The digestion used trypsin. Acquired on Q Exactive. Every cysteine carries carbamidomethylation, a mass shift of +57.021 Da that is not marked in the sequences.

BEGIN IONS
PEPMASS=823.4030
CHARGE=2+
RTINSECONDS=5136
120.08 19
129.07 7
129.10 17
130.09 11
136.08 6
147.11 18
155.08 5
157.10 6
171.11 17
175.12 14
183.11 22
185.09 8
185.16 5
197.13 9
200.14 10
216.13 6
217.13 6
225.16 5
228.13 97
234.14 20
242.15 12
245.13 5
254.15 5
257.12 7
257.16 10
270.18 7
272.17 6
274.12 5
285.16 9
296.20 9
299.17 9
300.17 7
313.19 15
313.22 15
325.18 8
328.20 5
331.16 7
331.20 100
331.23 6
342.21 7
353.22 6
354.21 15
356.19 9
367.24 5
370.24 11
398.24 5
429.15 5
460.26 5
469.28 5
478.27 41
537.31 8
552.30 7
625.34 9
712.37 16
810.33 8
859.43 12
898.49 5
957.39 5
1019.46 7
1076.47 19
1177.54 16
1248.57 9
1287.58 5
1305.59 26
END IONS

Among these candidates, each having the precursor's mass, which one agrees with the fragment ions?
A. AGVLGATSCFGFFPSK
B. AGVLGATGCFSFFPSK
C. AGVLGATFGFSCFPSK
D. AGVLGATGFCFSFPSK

Best fit: B
Matched b and y ions by option: 13 for A, 16 for B, 12 for C and 14 for D.

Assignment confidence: 99%
Fragment annotation:
- 147.11: y1
- 234.14: y2
- 331.20: y3
- 478.27: y4
- 625.34: y5
- 712.37: y6
- 859.43: y7
- 1019.46: y8
- 1076.47: y9
- 1177.54: y10
- 1248.57: y11
- 1305.59: y12
- 129.07: b2
- 228.13: b3
- 398.24: b5
- 469.28: b6
- 129.10: y1-H2O
- 130.09: y1-NH3
- 216.13: y2-H2O
- 313.19: y3-H2O
- 460.26: y4-H2O
- 1287.58: y12-H2O
- 200.14: a3
- 370.24: a5
- 157.10: GV internal
- 171.11: LG internal
- 185.09: PS internal
- 217.13: FP-CO internal
- 242.15: LGA internal
- 245.13: FP internal
- 270.18: GVL internal
- 120.08: imm F